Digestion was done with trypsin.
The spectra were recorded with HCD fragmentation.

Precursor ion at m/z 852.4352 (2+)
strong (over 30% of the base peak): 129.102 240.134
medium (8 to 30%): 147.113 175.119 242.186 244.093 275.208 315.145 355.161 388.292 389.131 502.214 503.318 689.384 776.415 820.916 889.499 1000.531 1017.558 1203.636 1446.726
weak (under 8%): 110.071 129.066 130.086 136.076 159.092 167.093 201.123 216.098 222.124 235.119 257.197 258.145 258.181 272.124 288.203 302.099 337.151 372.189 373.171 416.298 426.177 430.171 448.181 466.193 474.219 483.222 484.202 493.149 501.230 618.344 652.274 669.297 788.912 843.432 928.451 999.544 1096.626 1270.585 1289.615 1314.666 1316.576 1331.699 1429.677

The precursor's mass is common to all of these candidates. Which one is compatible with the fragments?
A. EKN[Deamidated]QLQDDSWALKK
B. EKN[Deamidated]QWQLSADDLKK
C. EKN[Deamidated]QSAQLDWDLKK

The answer is B, EKN[Deamidated]QWQLSADDLKK. The b and y ion matches total 11 for A, 17 for B and 12 for C.

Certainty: very high
Ion assignments:
- y1-H2O+, 129.10
- y1-NH3+, 130.09
- y1+, 147.11
- W immonium, 159.09
- internal LS, 201.12
- internal N[Deamidated]Q-CO, 216.10
- b2-H2O+, 240.13
- internal LK, 242.19
- internal N[Deamidated]Q, 244.09
- y2-H2O+, 257.20
- b2+, 258.15
- y2-NH3+, 258.18
- y2+, 275.21
- internal ADD, 302.10
- internal QW, 315.15
- b3-H2O+, 355.16
- internal KN[Deamidated]Q, 372.19
- b3+, 373.17
- y3+, 388.29
- internal SADD, 389.13
- internal N[Deamidated]QW, 430.17
- b4-H2O+, 483.22
- b4-NH3+, 484.20
- b4+, 501.23
- y4+, 503.32
- y5+, 618.34
- b5-H2O+, 669.30
- y6+, 689.38
- y7+, 776.42
- precursor-H2O++, 843.43
- y8+, 889.50
- b7+, 928.45
- y9-H2O+, 999.54
- y9-NH3+, 1000.53
- y9+, 1017.56
- y10+, 1203.64
- y11-NH3+, 1314.67
- b11+, 1316.58
- y11+, 1331.70
- y12+, 1446.73